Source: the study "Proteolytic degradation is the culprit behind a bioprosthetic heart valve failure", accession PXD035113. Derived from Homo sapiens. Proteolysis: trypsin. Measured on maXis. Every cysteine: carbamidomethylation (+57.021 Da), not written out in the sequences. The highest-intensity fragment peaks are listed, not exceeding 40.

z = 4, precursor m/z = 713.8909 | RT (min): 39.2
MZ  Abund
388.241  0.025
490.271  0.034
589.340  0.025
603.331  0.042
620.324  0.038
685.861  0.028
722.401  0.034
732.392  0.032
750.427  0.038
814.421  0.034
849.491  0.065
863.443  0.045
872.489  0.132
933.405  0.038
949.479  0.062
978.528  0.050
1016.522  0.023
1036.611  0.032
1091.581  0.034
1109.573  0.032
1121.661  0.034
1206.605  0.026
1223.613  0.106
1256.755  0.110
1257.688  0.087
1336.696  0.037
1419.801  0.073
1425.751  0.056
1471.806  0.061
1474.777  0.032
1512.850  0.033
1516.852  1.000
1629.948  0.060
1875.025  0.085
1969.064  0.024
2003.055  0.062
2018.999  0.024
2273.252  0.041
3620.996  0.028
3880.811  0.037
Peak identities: b4 (490.271); b5 (589.340); y13-NH3++ (750.427); b7 (849.491); y15++ (872.489); b8 (978.528); b9-H2O (1091.581); b9 (1109.573); b10-NH3 (1206.605); b10 (1223.613); y11 (1256.755); b11 (1336.696); y12 (1419.801); y13 (1516.852); y14 (1629.948); y16 (1875.025)
Ranking:
1) VFKDVFLEMNIPYSVVRGEQIQLK [0.90]
Mods: none
Elemental formula: C132H210N32O36S
Mass error: +1.4 ppm
Bonds covered: 9 of 23
Source protein: Complement C5 (C5, P01031)
Protein's organism: Homo sapiens